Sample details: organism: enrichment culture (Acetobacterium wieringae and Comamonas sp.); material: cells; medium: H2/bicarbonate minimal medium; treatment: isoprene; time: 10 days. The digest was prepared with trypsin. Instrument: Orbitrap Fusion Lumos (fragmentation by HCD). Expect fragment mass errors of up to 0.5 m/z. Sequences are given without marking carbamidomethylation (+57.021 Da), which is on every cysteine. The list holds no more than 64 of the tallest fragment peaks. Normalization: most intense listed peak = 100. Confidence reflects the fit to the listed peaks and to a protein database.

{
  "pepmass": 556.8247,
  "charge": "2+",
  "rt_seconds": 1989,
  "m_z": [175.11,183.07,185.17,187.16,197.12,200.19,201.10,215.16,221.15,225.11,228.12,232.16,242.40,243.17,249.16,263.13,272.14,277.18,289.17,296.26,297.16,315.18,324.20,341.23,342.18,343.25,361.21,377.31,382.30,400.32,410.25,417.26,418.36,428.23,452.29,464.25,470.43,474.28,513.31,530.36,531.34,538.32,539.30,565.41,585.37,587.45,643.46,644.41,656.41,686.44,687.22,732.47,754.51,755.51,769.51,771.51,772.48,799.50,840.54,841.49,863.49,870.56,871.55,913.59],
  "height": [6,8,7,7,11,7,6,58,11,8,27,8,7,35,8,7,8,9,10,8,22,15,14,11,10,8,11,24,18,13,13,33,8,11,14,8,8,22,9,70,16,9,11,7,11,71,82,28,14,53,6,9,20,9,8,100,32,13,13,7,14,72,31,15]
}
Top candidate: EIVQLLQNR, high
PTMs: none; Chemical formula: C48H85N15O15; Calculated mass: 1111.6350 Da; Precursor error: -0.1 ppm; Explained intensity: 52%; Measured neutral mass: 1111.635 Da; Stretches of unproven order: E1-I2
Assignments: 771.51 is y6, 643.46 is y5, 870.56 is y7, 530.36 is y4, 215.16 is a2, 243.17 is b2, 417.26 is y3, 772.48 is y6 isotope, 871.55 is y7 isotope, 644.41 is y5 isotope, 531.34 is y4 isotope, 324.20 is b3-H2O, 452.29 is b4-H2O, 289.17 is y2, 513.31 is y4-NH3, 272.14 is y2-NH3, 418.36 is y3 isotope, 225.11 is b2-H2O, 470.43 is b4, 565.41 is b5-H2O, 175.11 is y1